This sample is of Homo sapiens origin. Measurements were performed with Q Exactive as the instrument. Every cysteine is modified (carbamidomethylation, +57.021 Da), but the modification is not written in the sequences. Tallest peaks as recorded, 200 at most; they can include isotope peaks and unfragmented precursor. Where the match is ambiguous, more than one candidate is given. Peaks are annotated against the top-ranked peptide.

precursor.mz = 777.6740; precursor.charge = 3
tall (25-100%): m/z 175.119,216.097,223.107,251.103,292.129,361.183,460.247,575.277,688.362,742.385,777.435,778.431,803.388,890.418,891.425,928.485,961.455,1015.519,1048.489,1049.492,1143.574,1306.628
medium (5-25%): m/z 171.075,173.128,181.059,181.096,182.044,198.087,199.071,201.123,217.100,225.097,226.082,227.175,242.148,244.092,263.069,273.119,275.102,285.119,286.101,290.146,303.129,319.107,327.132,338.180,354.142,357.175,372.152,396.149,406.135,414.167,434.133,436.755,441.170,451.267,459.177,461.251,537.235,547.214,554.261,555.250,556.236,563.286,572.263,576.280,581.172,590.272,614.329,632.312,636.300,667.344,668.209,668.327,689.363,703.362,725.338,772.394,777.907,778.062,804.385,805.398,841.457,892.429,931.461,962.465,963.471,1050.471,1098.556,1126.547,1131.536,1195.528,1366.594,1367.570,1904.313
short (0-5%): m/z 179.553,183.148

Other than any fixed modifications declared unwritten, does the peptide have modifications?
Yes, specifically oxidation on M9 and oxidation on M12.

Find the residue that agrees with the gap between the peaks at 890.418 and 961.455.
The two peaks differ by 71.037; this matches alanine (A), residue mass 71.037.

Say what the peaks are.
internal-SL-CO (173.128), y1 (175.119), y3++ (181.096), b2-H2O (198.087), b2-NH3 (199.071), internal-SL (201.123), b2 (216.097), b2 M+1 (217.100), internal-LL (227.175), internal-DM(ox) (263.069), y2-NH3 (273.119), b3-H2O (285.119), b3-NH3 (286.101), y2 (290.146), b3 (303.129), internal-M(ox)GN (319.107), y3 (361.183), b4-H2O (372.152), internal-GNM(ox)S (406.135), internal-DM(ox)GN (434.133), b5-H2O (459.177), y4 (460.247), y4 M+1 (461.251), b6-H2O (572.263), y5 (575.277), y5 M+1 (576.280), b6 (590.272), y6 (688.362), y6 M+1 (689.363), b7 (703.362), y7 (803.388), y7 M+1 (804.385), y7 M+2 (805.398), y8 (890.418), y8 M+1 (891.425), y8 M+2 (892.429), y9 (961.455), y9 M+1 (962.465), y9 M+2 (963.471), y10 (1048.489), y10 M+1 (1049.492), y11-CH4SO (1131.536), y11 (1195.528), y13 (1366.594)

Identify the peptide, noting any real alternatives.
SQSSSLLDM(ox)GNM(ox)SASDLDVADR
ID confidence: very strong, 99%

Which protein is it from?
Exocyst complex component 1 (EXOC1, Q9NV70), residues 487 to 508.